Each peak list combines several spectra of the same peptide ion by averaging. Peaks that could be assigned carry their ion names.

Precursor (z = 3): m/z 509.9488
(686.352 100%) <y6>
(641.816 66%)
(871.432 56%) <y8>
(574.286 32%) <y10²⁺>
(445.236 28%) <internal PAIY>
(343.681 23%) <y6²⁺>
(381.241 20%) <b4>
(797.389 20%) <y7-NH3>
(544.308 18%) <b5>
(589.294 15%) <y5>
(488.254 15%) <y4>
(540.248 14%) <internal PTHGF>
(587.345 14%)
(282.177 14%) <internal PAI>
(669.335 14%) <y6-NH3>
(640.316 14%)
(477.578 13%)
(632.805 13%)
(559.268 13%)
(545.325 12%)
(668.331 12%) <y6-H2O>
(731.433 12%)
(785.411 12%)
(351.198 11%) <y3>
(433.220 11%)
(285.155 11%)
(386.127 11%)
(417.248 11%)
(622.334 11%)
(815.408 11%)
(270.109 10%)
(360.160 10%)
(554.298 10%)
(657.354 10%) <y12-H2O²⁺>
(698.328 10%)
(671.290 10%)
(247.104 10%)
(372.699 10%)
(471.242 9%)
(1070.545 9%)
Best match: VPAIYLGQPTHGFK
Match confidence: 99%
Calculated mass: 1526.8245 Da
Explained intensity: 56%
Bonds covered: 7 of 13
Order not fixed by the main ion series: V1-I4, G7-Q8, G12-K14

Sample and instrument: The sample derives from Zea mays. Ions fragmented via CID.